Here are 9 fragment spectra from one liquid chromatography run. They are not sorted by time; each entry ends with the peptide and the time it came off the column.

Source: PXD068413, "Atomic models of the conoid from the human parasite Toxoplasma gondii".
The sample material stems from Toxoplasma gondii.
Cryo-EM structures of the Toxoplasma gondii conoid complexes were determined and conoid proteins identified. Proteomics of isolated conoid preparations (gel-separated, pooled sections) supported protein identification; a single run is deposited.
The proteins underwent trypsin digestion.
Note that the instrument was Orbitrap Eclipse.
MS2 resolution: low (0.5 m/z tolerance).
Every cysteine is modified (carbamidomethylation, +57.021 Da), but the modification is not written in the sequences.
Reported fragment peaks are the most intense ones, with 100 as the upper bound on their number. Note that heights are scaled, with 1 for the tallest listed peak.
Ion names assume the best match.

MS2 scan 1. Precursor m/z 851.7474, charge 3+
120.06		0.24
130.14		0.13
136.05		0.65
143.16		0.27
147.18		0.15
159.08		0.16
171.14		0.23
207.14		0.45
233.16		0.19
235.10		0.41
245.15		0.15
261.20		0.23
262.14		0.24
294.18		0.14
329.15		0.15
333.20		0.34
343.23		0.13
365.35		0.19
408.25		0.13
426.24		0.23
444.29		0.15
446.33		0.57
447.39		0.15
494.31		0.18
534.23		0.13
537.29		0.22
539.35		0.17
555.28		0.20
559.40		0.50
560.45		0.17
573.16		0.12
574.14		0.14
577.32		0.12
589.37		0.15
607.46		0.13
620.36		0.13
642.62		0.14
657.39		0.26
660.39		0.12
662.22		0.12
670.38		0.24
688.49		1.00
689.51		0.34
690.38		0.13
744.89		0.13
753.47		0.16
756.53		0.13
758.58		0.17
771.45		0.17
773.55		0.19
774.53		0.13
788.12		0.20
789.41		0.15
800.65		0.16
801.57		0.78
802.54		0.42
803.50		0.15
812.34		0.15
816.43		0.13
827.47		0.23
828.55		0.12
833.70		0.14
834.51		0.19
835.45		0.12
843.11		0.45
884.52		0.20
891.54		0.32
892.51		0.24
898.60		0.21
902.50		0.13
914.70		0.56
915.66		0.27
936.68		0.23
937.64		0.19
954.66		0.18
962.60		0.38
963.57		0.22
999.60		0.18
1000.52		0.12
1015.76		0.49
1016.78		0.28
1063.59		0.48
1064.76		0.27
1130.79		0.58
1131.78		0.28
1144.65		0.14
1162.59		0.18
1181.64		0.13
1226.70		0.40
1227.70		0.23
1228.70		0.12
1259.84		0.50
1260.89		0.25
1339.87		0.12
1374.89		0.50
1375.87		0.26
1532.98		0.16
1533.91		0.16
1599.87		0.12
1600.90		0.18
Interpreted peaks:
136.05: Imm-Y
1130.79: b20^2
446.33: y7^2
559.40: b6-18
1015.76: y17-18^2
1063.59: y9
207.14: a2
235.10: b2
1226.70: y10
962.60: y8
891.54: y7
1064.76: y9+i
657.39: y5
670.38: y11^2
120.06: Imm-F
1227.70: y10+i
963.57: y8+i
365.35: y3
773.55: b8-18
494.31: y4
954.66: b9
560.45: b6-18+i
800.65: y13^2
147.18: y1
294.18: y2
1599.87: y13
1339.87: y11
Peptide call: AYIGTALTYPYLYTASM[Oxidation]YEAFK, 0.99
tR = 99.5 min

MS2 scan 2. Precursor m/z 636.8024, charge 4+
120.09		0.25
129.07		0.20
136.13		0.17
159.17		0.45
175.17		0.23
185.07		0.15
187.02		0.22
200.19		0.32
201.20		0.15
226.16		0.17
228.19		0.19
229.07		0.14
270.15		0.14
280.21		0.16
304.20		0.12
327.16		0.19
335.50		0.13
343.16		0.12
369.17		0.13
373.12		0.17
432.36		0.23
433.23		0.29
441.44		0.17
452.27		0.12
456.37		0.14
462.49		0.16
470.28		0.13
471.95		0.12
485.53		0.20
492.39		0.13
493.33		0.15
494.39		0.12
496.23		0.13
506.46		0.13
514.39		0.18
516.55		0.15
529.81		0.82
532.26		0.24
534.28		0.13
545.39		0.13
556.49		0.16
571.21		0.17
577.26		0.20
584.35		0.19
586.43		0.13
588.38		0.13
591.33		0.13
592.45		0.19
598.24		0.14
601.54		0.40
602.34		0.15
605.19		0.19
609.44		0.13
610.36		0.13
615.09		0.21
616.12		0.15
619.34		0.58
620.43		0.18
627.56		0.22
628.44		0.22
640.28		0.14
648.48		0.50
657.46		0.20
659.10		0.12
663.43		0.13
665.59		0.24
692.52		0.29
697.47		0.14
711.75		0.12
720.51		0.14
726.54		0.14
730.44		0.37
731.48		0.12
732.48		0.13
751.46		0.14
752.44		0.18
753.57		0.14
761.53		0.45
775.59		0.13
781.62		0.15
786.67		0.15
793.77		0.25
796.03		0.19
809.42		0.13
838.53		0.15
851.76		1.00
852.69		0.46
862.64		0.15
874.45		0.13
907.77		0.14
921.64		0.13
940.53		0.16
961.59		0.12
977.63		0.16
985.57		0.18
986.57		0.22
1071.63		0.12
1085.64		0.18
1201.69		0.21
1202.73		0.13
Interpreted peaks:
851.76: y14^2
529.81: y13^3
619.34: y5
601.54: y10^2
730.44: b6
200.19: a2
433.23: y3
665.59: y11^2
532.26: y4
175.17: y1
1201.69: y10
327.16: b3
228.19: b2
620.43: y5+i
456.37: b4
1202.73: y10+i
732.48: y6
304.20: y2
731.48: b6+i
Peptide call: NLVENCLDEQQPKDELSVEER, 0.99
tR = 58.6 min

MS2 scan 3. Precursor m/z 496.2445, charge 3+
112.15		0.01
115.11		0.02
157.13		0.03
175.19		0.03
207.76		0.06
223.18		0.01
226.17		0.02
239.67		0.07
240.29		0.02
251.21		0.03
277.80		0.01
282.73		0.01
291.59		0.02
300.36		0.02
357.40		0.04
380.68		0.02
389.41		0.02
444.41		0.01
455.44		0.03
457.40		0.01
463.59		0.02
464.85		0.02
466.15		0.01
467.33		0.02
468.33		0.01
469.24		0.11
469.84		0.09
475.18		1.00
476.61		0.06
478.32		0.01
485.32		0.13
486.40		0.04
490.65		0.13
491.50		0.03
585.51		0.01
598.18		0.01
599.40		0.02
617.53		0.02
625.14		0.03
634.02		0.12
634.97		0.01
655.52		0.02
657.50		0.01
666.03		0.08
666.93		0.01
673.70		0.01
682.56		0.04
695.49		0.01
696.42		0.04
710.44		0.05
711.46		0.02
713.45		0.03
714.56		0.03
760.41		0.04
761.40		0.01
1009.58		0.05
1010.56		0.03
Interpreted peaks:
485.32: b5
490.65: precursor-18^3
666.03: y12^2
239.67: y3^2
710.44: b7
1009.58: b10
486.40: b5+i
760.41: y6-17
157.13: y1-18
175.19: y1
1010.56: b10+i
389.41: y6^2
467.33: b5-18
711.46: b7+i
761.40: y6-17+i
Peptide call: RPSGSPQPSDM[Oxidation]RR, 0.99
tR = 11.0 min

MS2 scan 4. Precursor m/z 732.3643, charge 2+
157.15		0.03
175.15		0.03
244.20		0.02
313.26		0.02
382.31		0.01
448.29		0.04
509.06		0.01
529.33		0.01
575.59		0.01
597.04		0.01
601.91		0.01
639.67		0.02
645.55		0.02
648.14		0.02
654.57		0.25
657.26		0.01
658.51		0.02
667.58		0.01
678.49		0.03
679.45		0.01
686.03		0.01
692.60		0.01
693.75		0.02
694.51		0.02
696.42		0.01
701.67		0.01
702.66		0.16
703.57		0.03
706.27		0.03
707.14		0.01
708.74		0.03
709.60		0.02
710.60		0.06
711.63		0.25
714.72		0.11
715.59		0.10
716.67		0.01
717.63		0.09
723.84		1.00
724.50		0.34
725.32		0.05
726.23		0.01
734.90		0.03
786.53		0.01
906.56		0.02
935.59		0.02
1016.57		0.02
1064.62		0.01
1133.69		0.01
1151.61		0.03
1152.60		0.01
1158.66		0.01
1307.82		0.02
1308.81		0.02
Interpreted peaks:
723.84: precursor-18^2
654.57: y11^2
448.29: y4
678.49: y6
1151.61: y10
175.15: y1
157.15: y1-18
313.26: b2
1016.57: b8
679.45: y6+i
1152.60: y10+i
Peptide call: RRSEQETESVSR, 0.99
tR = 11.0 min

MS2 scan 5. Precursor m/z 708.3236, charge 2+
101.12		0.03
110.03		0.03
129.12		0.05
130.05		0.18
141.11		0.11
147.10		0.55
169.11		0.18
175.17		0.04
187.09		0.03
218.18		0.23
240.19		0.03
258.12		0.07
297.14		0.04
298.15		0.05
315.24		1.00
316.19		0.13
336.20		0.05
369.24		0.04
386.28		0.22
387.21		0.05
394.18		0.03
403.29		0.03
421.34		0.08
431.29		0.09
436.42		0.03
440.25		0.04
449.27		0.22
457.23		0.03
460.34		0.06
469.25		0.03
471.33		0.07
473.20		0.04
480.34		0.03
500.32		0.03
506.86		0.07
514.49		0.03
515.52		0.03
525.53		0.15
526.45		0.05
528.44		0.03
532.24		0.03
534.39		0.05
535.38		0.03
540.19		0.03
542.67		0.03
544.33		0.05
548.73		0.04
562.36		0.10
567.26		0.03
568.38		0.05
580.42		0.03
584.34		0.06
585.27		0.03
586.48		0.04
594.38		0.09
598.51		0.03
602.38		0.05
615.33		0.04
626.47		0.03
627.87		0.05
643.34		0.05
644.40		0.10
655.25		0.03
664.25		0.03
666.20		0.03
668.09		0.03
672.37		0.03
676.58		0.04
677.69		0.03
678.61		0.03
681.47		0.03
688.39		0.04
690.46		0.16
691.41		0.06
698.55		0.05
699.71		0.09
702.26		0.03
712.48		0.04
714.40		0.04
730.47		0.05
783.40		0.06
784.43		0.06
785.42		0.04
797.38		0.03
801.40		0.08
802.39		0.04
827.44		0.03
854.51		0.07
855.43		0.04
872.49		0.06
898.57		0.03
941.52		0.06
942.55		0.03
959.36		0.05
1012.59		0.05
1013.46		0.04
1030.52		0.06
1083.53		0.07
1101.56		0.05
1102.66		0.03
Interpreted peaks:
315.24: y3
147.10: y1
218.18: y2
386.28: y4
130.05: y1-17
141.11: b2-18
699.71: precursor-18^2
801.40: b8
854.51: b9-18
1083.53: b12-18
872.49: b9
1030.52: b11
784.43: b8-17
941.52: b10-18
783.40: b8-18
584.34: b6-18
387.21: y4+i
602.38: b6
1012.59: b11-18
129.12: y1-18
1101.56: b12
544.33: y6
615.33: y7
473.20: b5
369.24: y4-17
802.39: b8+i
440.25: y5-17
785.42: b8-17+i
1102.66: b12+i
457.23: y5
942.55: b10-18+i
Peptide call: SAGEQEQAASAAPAQ, 0.99
tR = 16.9 min

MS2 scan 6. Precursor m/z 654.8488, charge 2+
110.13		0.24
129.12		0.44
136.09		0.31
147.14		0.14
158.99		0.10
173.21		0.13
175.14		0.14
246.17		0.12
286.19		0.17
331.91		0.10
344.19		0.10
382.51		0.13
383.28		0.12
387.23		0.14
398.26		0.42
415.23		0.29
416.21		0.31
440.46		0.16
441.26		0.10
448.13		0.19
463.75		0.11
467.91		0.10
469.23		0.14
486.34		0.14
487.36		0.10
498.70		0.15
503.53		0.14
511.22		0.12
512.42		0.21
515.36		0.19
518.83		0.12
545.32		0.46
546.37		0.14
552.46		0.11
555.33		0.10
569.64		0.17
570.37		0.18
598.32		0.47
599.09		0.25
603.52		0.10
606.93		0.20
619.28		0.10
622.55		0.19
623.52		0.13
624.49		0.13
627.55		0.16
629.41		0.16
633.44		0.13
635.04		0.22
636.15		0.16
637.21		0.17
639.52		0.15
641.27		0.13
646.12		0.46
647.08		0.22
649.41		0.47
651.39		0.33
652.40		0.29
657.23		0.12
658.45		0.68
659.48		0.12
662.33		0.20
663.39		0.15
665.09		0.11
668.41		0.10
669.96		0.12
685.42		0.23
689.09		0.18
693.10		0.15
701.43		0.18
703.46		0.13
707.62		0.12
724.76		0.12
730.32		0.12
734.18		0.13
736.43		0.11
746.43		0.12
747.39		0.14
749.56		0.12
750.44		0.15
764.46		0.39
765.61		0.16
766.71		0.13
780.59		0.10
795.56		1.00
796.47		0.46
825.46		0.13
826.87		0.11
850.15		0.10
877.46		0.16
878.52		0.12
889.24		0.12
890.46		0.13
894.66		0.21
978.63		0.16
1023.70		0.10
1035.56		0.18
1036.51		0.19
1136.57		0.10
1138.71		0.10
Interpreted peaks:
795.56: y6
658.45: y5
598.32: y10^2
796.47: y6+i
545.32: y4
646.12: precursor-18^2
398.26: y3-18 or y6^2
764.46: b7
651.39: b6
416.21: y3
415.23: b4
110.13: Imm-H
894.66: y7
286.19: b3
765.61: b7+i
175.14: y1
387.23: a4
546.37: y4+i
746.43: b7-18
659.48: y5+i
1138.71: y9
1023.70: y8
Peptide call: LGDEVHLEQLR, 0.99
tR = 43.5 min

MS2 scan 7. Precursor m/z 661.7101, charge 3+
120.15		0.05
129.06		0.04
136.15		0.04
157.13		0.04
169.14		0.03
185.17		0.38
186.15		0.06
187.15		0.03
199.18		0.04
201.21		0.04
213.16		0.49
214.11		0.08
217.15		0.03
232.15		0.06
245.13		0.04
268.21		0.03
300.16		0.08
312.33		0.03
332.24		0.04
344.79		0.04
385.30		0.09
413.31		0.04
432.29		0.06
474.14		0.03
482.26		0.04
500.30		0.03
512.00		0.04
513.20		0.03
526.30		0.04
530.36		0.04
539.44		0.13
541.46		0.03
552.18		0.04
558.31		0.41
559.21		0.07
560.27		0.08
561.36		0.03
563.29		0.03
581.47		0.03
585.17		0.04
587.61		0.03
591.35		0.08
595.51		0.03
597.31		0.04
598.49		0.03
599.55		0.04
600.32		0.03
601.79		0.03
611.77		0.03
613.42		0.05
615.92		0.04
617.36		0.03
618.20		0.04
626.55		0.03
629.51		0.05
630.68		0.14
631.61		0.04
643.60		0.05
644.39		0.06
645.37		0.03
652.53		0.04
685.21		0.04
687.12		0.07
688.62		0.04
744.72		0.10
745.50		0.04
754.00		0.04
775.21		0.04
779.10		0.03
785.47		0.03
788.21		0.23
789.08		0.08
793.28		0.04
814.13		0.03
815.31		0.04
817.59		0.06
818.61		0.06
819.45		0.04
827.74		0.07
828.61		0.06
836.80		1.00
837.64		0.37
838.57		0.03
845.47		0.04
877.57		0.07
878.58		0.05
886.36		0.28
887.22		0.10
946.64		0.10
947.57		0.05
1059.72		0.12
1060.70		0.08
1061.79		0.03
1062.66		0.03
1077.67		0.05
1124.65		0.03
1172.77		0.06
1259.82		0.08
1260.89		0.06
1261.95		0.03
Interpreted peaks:
836.80: y15^2
213.16: b2
558.31: y15^3
185.17: a2
886.36: y16^2
788.21: y14^2
630.68: y11^2
1059.72: y9
744.72: y13^2
946.64: y8
591.35: y16^3
1060.70: y9+i
560.27: y5
1259.82: y11
687.12: y12^2
817.59: y7
1260.89: y11+i
432.29: y4
1172.77: y10
232.15: y2
947.57: y8+i
530.36: y9^2
688.62: y6
561.36: y5+i
312.33: b3
Peptide call: LVVPSDISLLEEKQTVGR, 0.99
tR = 73.2 min

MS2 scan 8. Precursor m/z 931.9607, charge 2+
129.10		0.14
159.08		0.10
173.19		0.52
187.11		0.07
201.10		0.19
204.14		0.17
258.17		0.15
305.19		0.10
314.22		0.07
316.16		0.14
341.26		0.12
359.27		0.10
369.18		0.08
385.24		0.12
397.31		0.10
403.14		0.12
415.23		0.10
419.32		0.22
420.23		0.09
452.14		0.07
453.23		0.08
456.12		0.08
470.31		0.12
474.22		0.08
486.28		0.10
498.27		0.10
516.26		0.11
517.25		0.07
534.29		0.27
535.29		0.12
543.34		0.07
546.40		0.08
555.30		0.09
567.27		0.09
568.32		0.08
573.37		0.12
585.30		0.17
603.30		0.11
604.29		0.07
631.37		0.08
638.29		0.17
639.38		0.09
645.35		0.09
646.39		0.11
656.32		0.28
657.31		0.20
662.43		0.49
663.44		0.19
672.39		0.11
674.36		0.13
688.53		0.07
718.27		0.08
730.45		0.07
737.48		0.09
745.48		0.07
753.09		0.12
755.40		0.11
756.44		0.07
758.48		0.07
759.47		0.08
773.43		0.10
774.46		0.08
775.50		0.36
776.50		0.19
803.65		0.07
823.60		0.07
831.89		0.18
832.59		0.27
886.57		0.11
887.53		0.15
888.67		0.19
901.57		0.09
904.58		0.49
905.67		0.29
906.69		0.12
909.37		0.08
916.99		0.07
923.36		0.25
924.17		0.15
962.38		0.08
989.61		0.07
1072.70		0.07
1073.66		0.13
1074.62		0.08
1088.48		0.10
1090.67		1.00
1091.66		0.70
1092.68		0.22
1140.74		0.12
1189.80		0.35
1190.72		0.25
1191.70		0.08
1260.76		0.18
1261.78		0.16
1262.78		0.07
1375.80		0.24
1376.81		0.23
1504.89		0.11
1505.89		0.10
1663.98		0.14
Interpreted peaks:
1090.67: y9
1091.66: y9+i
173.19: a2
904.58: y8
662.43: y6
775.50: y7
1189.80: y10
905.67: y8+i
656.32: b7-18
534.29: y5
1190.72: y10+i
1375.80: y12
1376.81: y12+i
419.32: y4
663.44: y6+i
888.67: y16^2
201.10: b2
776.50: y7+i
831.89: y15^2
1260.76: y11
204.14: y2
585.30: b6-18
1261.78: y11+i
887.53: y8-17
258.17: b3
129.10: y1-18
1073.66: y9-17
674.36: b7
535.29: y5+i
753.09: y13^2
470.31: b5-18
341.26: b4-18
886.57: y8-18
755.40: b8-18
603.30: b6
646.39: a7
1504.89: y13
359.27: b4
159.08: Imm-W
773.43: b8
305.19: y3
1505.89: y13+i
1088.48: b10
1074.62: y9-17+i
187.11: y2-17
803.65: y14^2
688.53: y12^2
1072.70: y9-18
745.48: a8
758.48: y7-17
Peptide call: SLGTEDAVWEIKDNTGK, 0.99
tR = 55.6 min

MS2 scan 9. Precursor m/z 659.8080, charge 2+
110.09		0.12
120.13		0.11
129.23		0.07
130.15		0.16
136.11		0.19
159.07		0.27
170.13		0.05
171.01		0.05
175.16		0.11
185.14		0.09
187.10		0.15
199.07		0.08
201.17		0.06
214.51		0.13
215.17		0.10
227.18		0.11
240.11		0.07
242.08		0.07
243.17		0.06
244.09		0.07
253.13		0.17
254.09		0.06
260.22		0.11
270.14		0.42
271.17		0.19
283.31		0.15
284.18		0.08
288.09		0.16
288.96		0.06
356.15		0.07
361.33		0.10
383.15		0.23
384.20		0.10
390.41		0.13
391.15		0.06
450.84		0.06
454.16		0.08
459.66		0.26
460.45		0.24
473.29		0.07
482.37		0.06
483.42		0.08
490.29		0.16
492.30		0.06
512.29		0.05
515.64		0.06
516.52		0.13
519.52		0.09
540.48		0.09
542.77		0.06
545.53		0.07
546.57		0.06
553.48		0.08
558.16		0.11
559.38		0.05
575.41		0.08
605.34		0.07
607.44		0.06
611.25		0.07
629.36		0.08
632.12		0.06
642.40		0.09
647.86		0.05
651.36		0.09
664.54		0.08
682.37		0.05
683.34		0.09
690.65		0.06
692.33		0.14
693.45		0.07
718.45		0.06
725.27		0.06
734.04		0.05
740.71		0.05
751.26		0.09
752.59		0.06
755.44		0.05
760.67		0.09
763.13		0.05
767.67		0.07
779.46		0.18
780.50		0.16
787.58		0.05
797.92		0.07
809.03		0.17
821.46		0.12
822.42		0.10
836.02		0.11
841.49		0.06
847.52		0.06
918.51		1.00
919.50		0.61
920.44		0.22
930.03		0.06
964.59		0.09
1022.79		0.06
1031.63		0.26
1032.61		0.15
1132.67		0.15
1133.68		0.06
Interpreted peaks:
918.51: y7
919.50: y7+i
270.14: b2-18
1031.63: y8
383.15: b3-18
490.29: y3
288.09: b2
1032.61: y8+i
1132.67: y9
692.33: y5
516.52: y8^2
821.46: y6
175.16: y1
260.22: a2
361.33: y2
693.45: y5+i
473.29: y3-17
605.34: y4
1133.68: y9+i
Peptide call: WTLPESDEWR, 0.99
tR = 69.9 min